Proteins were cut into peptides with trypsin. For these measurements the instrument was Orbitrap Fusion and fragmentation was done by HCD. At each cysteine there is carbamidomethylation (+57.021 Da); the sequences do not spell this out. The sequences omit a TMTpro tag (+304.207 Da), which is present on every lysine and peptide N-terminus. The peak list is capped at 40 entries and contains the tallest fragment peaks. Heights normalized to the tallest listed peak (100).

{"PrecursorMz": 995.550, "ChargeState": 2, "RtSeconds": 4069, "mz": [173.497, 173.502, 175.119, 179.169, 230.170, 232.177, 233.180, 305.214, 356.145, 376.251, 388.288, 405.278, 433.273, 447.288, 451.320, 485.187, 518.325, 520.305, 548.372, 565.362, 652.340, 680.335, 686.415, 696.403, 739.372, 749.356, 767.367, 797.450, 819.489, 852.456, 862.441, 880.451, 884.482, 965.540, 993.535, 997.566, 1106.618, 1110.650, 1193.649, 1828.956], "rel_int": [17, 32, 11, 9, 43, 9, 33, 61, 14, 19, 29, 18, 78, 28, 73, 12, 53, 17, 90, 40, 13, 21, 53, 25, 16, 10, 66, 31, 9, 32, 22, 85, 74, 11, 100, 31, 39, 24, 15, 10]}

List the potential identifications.
QSCSILISTMNK, confident, 99%

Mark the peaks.
993.535 (b6), 880.451 (b5), 433.273 (b1), 884.482 (y5), 451.320 (y1), 767.367 (b4), 305.214 (tag ion), 565.362 (y2), 1106.618 (b7), 852.456 (a5), 997.566 (y6), 797.450 (y4), 696.403 (y3), 1110.650 (y7), 862.441 (b5-18), 680.335 (b3), 405.278 (a1), 520.305 (b2), 739.372 (a4), 1193.649 (b8), 652.340 (a3), 965.540 (a6), 749.356 (b4-18)

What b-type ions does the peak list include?
b1, b2, b3, b4, b5, b6, b7 and b8.

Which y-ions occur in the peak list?
y1, y2, y3, y4, y5, y6 and y7.

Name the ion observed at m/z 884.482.
m/z 884.482 = y5; the last 5 residues (STMNK), charge 1+.